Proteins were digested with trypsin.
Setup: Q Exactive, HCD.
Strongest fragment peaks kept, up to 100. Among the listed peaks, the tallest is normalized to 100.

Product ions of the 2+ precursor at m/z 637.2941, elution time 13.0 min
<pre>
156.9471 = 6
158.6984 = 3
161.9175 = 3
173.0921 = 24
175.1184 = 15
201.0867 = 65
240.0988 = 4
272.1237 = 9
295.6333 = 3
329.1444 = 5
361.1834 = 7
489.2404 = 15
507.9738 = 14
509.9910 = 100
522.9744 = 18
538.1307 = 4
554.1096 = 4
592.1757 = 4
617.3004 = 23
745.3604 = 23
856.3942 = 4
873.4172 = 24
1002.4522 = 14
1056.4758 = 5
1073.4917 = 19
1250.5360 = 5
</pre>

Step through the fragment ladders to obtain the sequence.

The neutral mass calculated from the precursor m/z 637.2941 and charge 2+ is 1272.574 Da.

y series, read from the C-terminus, starting from water plus a proton (19.018):
y1 175.1184: +156.1006 = R
y2 361.1834: +186.0650 = E(+57.02)
y3 489.2404: +128.0570 = Q
y4 617.3004: +128.0600 = Q
y5 745.3604: +128.0600 = Q
y6 873.4172: +128.0568 = Q
y7 1002.4522: +129.0350 = E
y8 1073.4917: +71.0395 = A
Beyond the last y ion, up to the whole peptide (MH+): 200.09 = possibly A + E

b-ion ladder, read starting at the N-terminus, from a single proton (1.007):
b2 201.0867: +200.0794 = possibly A + E
b3 272.1237: +71.0370 = A

Sequence with mass gaps: (200.0794 Da)AEQQQQE[Carbamidomethyl]R.

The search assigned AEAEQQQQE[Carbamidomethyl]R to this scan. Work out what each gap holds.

200.0794: AE, 200.080 by calculation
Total: 1272.569 Da calculated, 1272.574 Da from the precursor.

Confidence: 0.90
Matched peaks:
- 173.0921: a2
- 175.1184: y1
- 201.0867: b2
- 272.1237: b3
- 329.1444: internal-AEQ
- 361.1834: y2
- 489.2404: y3
- 617.3004: y4
- 745.3604: y5
- 856.3942: y6-NH3
- 873.4172: y6
- 1002.4522: y7
- 1056.4758: y8-NH3
- 1073.4917: y8